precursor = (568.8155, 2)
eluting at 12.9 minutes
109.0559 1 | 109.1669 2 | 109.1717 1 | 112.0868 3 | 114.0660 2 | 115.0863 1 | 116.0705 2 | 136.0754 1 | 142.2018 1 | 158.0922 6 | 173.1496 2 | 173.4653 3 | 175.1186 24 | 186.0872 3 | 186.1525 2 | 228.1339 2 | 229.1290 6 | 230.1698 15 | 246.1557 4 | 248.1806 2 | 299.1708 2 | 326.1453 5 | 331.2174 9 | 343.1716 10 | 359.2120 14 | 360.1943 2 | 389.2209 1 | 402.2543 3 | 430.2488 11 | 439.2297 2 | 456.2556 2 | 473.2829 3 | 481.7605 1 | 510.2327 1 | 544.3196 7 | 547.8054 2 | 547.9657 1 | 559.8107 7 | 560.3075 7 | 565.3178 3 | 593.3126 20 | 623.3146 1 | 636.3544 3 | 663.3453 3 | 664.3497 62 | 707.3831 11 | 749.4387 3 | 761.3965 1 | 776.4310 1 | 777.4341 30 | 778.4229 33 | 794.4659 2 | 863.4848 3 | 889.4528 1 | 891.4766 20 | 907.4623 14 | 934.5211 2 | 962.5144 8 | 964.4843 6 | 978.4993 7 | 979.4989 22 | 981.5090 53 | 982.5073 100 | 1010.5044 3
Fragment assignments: 664.3497 = b4, 778.4229 = y7, 777.4341 = b5, 175.1186 = y1, 891.4766 = b6, 593.3126 = b3, 230.1698 = tag ion, 359.2120 = b1, 707.3831 = y6, 430.2488 = b2, 343.1716 = y3-NH3, 331.2174 = a1, 962.5144 = b7, 560.3075 = p-NH3++, 559.8107 = p-H2O++, 544.3196 = y5, 229.1290 = y2-NH3, 158.0922 = y1-NH3, 246.1557 = y2, 636.3544 = a4, 749.4387 = a5, 565.3178 = a3, 112.0868 = immonium R-NH3, 186.0872 = int NA, 402.2543 = a2, 473.2829 = y4, 863.4848 = a6, 360.1943 = y3, 299.1708 = int AIN, 456.2556 = y4-NH3, 228.1339 = int IN, 934.5211 = a7, 136.0754 = immonium Y, 761.3965 = y7-NH3
Ranked matches:
  (+229.16)-EAYAINAR - 99%
Monoisotopic mass: 1135.6189 Da | Intensity explained: 58% | Cleavages seen: 7 of 7 | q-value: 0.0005 | Protein match: NAD-specific glutamate dehydrogenase (CTHT_0027020, G0S6V6) | Position in protein: 613-620 | Organism: Chaetomium thermophilum | Neutral mass: 1135.616 Da

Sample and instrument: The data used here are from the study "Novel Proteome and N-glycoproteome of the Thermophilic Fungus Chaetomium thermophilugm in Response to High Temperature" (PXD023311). Source organism: Thermochaetoides thermophila. Sample conditions: strain: CGMCC 3.17990; material: mycelium; medium: CCM medium; time: 3 days growth; temperature: 30, 50 and 55 °C mixed in one TMT set; fraction: 16. The digest was prepared with trypsin. Acquired on Q Exactive Plus with HCD.